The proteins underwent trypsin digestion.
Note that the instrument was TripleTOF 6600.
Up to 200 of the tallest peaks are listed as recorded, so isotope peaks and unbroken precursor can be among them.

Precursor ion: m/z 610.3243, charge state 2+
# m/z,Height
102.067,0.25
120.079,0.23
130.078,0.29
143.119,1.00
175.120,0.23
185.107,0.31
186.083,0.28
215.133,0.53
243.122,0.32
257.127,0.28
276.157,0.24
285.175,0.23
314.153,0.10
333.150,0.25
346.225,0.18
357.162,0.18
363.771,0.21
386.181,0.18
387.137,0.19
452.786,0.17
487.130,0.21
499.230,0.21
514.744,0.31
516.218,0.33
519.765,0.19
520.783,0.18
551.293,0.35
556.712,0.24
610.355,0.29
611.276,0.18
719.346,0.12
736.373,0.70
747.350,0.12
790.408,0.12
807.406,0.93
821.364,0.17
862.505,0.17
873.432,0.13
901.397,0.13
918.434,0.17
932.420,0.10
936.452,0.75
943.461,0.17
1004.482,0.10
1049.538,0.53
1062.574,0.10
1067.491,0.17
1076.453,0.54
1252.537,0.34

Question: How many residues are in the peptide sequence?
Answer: The peptide has 11 residues.

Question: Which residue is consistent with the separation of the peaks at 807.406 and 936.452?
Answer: Gap: 129.046 | Match: glutamate (E) | Residue mass: 129.043

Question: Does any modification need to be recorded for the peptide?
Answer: No reportable modification.

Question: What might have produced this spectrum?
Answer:
1) AVLEANAFQTR (confidence 99%)

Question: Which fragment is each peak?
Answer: imm(F) at 120.079, a(2) at 143.119, y(1) at 175.120, y(4) at 551.293, y(6)-NH3 at 719.346, y(6) at 736.373, y(7) at 807.406, y(8)-H2O at 918.434, y(8) at 936.452, y(9) at 1049.538

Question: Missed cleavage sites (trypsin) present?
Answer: The peptide contains none.

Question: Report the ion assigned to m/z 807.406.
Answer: m/z 807.406 is labelled y(7), which refers to the last 7 residues (ANAFQTR), charge 1+.

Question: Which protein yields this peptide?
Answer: Glycerol kinase (glpK, Q8NLP9), residues 391 to 401.